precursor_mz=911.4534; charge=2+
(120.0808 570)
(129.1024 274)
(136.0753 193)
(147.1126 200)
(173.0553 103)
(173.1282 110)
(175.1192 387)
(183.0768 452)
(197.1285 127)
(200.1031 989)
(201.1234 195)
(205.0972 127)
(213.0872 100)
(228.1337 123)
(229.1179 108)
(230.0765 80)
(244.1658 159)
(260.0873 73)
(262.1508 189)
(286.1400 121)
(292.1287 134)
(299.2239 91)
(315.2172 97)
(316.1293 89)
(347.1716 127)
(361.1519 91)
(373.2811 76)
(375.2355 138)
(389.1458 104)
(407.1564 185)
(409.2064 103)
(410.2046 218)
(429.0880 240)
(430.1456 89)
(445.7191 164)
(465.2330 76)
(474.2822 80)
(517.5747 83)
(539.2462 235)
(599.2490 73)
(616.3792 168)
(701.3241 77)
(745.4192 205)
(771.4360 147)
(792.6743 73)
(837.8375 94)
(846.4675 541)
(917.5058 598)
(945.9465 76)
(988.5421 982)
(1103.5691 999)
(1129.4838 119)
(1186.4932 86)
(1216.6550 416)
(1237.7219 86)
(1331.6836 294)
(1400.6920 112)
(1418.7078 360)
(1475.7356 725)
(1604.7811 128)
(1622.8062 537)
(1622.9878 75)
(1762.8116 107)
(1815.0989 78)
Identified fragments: [(175.1192, "y1"), (262.1508, "y2"), (375.2355, "y3"), (616.3792, "y5"), (745.4192, "y6"), (846.4675, "y7"), (917.5058, "y8"), (988.5421, "y9"), (1103.5691, "y10"), (1216.6550, "y11"), (1331.6836, "y12"), (1418.7078, "y13"), (1475.7356, "y14"), (1622.8062, "y15"), (200.1031, "b2"), (347.1716, "b3"), (1400.6920, "y13-18"), (1604.7811, "y15-18"), (183.0768, "b2-17"), (701.3241, "b7-18"), (173.1282, "LS-28 internal"), (201.1234, "LS internal"), (205.0972, "FG internal"), (229.1179, "DL internal"), (260.0873, "GSD internal"), (292.1287, "FGS internal"), (407.1564, "FGSD internal"), (120.0808, "imm. F")]
Proposed peptide: AQFGSDLDAATQ(+0.98)QLLSR (high, 98%)
Mods: deamidation on Q12
Formula: C77H124N22O29
Precursor error: +1.0 ppm
Explained intensity: 70%

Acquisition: The sample originates from Homo sapiens. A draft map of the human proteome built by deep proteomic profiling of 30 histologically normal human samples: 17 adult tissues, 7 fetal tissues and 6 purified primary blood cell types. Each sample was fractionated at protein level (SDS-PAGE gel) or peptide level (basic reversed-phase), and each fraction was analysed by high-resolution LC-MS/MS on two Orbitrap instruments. The sample: clinical group: histologically normal; time: adult; material: esophagus; extract: basic reversed-phase peptide fractionation; method: basic reversed-phase fractionation, LTQ Orbitrap Elite; fraction: 11. Fragmentation mode: HCD.